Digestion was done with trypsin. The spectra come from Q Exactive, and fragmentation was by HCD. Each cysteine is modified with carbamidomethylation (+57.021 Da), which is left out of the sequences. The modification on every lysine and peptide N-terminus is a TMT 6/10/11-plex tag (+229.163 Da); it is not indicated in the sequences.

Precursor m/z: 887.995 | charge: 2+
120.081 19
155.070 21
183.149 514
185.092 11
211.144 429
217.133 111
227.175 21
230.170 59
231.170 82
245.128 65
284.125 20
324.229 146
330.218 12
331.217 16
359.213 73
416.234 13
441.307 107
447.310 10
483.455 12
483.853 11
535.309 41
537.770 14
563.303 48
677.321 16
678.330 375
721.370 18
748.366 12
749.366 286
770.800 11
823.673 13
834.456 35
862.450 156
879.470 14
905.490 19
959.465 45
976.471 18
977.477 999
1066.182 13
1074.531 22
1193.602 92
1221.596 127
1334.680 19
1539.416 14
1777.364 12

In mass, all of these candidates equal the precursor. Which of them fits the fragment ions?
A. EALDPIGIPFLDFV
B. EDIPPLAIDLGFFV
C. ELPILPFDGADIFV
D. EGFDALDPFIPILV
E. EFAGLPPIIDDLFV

D, peptide EGFDALDPFIPILV.

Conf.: high
Fragment annotation: 120.081 imm F; 183.149 int(IP-CO); 211.144 int(IP); 217.133 int(PF-CO); 227.175 int(IL); 230.170 cleaved tag; 231.170 y2+; 245.128 int(PF); 324.229 int(IPI); 331.217 a1+; 359.213 b1+; 416.234 b2+; 441.307 y4+; 535.309 a3+; 563.303 b3+; 678.330 b4+; 721.370 a5+; 749.366 b5+; 834.456 a6+; 862.450 b6+; 959.465 b7-H2O+; 977.477 b7+; 1074.531 b8+; 1193.602 a9+; 1221.596 b9+; 1334.680 b10+